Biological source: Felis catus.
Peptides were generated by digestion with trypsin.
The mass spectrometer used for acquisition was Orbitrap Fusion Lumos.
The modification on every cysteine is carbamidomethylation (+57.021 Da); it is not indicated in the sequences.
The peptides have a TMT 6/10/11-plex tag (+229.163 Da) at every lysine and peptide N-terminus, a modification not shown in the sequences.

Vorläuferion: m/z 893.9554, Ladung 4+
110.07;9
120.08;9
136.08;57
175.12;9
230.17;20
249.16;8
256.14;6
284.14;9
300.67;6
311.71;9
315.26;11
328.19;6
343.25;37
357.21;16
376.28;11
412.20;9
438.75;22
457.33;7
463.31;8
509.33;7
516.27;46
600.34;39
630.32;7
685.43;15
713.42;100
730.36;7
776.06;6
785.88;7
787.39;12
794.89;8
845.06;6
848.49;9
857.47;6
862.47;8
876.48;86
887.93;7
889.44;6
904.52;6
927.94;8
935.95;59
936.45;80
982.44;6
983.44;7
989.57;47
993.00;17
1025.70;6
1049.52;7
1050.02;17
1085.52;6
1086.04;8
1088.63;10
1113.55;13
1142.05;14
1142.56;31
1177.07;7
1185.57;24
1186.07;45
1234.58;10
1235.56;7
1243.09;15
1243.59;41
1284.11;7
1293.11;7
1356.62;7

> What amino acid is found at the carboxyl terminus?
Arginine, symbol R.

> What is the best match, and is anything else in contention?
LPCIYLVDSGGANLPWQAEIFPDRDHFGR (99%)

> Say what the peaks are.
110.07 imm(H), 120.08 imm(F), 136.08 imm(Y), 175.12 y1, 230.17 whole tag, 256.14 internal-PW-CO, 284.14 internal-PW, 315.26 a1, 328.19 internal-LVD, 343.25 b1, 412.20 internal-PWQ, 516.27 y4, 600.34 b3, 630.32 y10²⁺, 685.43 a4, 713.42 b4, 730.36 y12²⁺, 785.88 y13-NH3²⁺, 787.39 y6, 848.49 a5, 876.48 b5, 935.95 y15²⁺, 936.45 y15²⁺ isotope, 982.44 y8-NH3, 983.44 y8-NH3 isotope, 989.57 b6, 1049.52 y17²⁺, 1088.63 b7, 1113.55 y19²⁺, 1142.05 y20²⁺, 1142.56 y20²⁺ isotope, 1177.07 y21-NH3²⁺, 1185.57 y21²⁺, 1186.07 y21²⁺ isotope, 1234.58 y22-NH3²⁺, 1243.09 y22²⁺, 1243.59 y22²⁺ isotope, 1284.11 y23-NH3²⁺